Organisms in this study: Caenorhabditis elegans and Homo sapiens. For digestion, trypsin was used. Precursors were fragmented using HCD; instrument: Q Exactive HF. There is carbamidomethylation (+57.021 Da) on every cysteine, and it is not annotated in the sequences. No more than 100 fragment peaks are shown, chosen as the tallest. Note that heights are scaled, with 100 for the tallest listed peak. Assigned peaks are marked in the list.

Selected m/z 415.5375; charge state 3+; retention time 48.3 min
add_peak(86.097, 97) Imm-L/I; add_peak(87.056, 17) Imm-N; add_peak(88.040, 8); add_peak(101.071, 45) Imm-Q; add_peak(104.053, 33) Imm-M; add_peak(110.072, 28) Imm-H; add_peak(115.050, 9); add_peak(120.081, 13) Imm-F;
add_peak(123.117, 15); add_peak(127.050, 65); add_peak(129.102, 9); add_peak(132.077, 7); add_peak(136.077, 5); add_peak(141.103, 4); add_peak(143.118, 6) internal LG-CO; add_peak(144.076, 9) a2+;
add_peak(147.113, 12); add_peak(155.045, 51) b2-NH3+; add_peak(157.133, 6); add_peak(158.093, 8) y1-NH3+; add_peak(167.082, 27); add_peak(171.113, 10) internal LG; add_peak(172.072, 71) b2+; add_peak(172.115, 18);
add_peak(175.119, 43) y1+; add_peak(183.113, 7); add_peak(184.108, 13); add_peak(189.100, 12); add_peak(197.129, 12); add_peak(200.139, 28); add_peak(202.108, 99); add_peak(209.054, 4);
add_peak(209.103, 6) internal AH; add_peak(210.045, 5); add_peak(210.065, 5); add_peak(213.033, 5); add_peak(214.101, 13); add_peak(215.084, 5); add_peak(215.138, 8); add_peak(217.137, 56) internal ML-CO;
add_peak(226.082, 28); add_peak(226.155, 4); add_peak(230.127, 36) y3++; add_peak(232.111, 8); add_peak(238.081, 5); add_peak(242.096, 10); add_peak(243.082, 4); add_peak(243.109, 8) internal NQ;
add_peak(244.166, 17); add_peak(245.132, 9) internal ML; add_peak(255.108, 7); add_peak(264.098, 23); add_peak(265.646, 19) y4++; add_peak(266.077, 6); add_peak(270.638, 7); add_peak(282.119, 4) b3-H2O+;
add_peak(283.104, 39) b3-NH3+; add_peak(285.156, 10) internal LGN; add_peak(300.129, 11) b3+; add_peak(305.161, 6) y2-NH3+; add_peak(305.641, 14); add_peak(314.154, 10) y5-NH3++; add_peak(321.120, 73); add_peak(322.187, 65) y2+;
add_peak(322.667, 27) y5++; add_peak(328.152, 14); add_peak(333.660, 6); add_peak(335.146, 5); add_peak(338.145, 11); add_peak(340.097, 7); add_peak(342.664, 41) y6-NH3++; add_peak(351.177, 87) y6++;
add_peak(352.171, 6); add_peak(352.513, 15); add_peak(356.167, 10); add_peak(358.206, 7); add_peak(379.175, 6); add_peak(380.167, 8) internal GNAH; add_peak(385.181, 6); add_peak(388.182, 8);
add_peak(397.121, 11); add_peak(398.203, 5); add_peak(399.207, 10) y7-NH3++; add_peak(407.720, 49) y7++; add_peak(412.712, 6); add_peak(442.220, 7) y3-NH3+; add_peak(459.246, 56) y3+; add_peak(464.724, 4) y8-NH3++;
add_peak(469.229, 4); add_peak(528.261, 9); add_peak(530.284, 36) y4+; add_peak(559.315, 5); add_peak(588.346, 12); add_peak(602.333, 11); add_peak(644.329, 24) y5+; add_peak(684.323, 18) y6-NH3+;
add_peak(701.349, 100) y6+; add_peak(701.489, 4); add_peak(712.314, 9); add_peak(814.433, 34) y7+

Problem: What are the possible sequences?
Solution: GNQMLGNAHFR
Reliability: 0.99

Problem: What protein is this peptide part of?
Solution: Large ribosomal subunit protein eL13 (rpl-13, P91128, Caenorhabditis elegans), residues 5 to 15.